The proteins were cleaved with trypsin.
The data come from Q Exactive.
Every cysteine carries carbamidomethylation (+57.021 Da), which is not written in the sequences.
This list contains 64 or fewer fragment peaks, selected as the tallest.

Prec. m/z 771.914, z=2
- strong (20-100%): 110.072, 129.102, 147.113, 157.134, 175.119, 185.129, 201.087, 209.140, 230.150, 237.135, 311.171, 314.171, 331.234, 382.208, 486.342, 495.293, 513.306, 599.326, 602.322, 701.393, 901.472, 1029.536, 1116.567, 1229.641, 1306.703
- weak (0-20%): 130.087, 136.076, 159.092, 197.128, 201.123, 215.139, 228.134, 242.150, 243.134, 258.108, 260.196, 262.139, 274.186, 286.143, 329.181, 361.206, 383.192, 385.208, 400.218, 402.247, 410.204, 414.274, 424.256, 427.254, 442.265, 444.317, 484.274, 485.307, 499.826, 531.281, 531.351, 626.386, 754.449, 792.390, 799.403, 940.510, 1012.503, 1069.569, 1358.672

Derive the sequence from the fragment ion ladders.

Precursor m/z = 771.914, charge = 2+, neutral mass = 1541.813 Da.

y series (read from the C-terminus; start 19.018, water plus a proton):
y1 175.119: +156.101 = R
y2 274.186: +99.067 = V
y3 402.247: +128.061 = Q
y4 531.281: +129.034 = E
y5 602.322: +71.041 = A
y6 701.393: +99.071 = V
y8 901.472: +200.079 = a gap that fits A + E (order open)
y9 1029.536: +128.064 = Q
y10 1116.567: +87.031 = S
y11 1229.641: +113.074 = L/I
y12 1358.672: +129.031 = E
Last y ion to MH+: 184.15 = an open gap

b series, N-terminal end first, starting from the mass of a proton (1.007):
b2 185.129: +184.122 = a gap that fits A + L/I (order open)
b3 314.171: +129.042 = E
b4 427.254: +113.083 = L/I

Result: {184.122}ELSQ{200.079}VAEQVR, incomplete where a mass is shown. Any L could be I.

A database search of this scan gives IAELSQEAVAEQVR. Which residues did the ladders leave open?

184.122: IA, 184.121 by calculation
200.079: EA, 200.080 by calculation
The peptide's calculated mass is 1541.805 Da.

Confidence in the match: 0.90
Identified fragments: a2 at 157.134, y1 at 175.119, b2 at 185.129, int. AE at 201.087, int. LS at 201.123, int. EL-28 at 215.139, int. QV at 228.134, int. AVA at 242.150, int. EL at 243.134, int. QE at 258.108, y2 at 274.186, int. LSQ-18 at 311.171, b3 at 314.171, int. LSQ at 329.181, y3 at 402.247, b4 at 427.254, y4 at 531.281, y5 at 602.322, y6 at 701.393, y8 at 901.472, y9-17 at 1012.503, y9 at 1029.536, y10 at 1116.567, y11 at 1229.641, y12 at 1358.672